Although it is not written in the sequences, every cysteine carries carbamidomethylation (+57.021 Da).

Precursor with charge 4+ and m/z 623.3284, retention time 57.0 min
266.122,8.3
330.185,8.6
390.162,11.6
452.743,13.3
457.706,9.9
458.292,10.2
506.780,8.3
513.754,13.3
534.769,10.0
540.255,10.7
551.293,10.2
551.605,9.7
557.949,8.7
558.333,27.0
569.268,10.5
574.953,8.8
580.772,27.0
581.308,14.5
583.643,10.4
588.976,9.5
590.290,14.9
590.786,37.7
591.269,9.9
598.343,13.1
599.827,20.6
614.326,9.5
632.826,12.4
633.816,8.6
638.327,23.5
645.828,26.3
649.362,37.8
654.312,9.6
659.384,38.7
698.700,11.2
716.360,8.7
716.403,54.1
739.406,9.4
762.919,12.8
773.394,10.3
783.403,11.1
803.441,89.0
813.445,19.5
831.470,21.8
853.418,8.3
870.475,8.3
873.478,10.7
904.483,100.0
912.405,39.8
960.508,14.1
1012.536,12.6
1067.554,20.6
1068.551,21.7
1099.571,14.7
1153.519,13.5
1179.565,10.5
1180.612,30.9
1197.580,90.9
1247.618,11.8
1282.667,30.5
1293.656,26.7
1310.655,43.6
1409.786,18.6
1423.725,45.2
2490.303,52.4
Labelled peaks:
- y9, 904.483
- b11, 1197.580
- y8, 803.441
- y7, 716.403
- b13, 1423.725
- b12, 1310.655
- b8, 912.405
- y6, 659.384
- b11-NH3^2, 590.786
- y11, 1180.612
- a12, 1282.667
- y5, 558.333
- b12-NH3, 1293.656
- y10+i, 1068.551
- y10, 1067.554
- b11-H2O^2, 590.290
- b5, 581.308
- y9^2, 452.743
- b10-NH3^2, 540.255
- b11-H2O, 1179.565
Best match: KDSIHTDDLATIIYTSGTTGRPK
ID confidence: probable
Molecular formula: C107H176N30O38
Matched intensity: 55%
Bond coverage: 10 of 22
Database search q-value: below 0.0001
Protein: Long-chain acyl-CoA synthetase (SAMN05444388_102260, A0A1M5IUP5)
Protein positions: 167-189
Organism: Flavobacterium johnsoniae
Precursor neutral mass: 2489.284 Da

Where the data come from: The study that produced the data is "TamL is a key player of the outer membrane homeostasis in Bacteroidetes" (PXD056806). The sample comes from Flavobacterium johnsoniae. Protease for the digest: trypsin. Run on timsTOF Pro.